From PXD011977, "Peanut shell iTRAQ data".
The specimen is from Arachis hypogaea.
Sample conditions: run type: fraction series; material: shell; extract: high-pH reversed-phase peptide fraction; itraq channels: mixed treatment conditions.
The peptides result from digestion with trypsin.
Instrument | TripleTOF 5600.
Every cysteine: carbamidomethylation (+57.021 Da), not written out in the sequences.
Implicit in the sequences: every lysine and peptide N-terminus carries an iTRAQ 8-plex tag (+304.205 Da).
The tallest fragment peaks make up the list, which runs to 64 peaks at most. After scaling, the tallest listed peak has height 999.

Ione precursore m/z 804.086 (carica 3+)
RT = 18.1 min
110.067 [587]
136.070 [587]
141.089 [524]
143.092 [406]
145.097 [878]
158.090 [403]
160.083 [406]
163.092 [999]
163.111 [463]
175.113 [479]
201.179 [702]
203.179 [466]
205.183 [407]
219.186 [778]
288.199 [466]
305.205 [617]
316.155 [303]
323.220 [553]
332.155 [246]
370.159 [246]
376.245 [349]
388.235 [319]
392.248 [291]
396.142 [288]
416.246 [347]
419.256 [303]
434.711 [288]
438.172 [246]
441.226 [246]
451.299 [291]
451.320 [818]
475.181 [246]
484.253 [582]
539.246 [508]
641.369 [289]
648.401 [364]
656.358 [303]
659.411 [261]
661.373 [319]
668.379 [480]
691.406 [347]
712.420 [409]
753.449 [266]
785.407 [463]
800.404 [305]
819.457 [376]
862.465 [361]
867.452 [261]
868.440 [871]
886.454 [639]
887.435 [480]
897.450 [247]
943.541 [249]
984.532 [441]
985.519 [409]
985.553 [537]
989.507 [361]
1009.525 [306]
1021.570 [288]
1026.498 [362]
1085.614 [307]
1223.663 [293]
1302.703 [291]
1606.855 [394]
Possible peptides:
1. SYTETVVASAAENDGCK	high, 99%
Chemical formula: C87[13C]14H164N26[15N]2O37S | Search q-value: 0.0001
Assignments: y1 451.320, y3 668.379, y5 897.450, y6 1026.498, b1 392.248, b3 656.358, b4 785.407, b5 886.454, b6 985.519, b5-18 868.440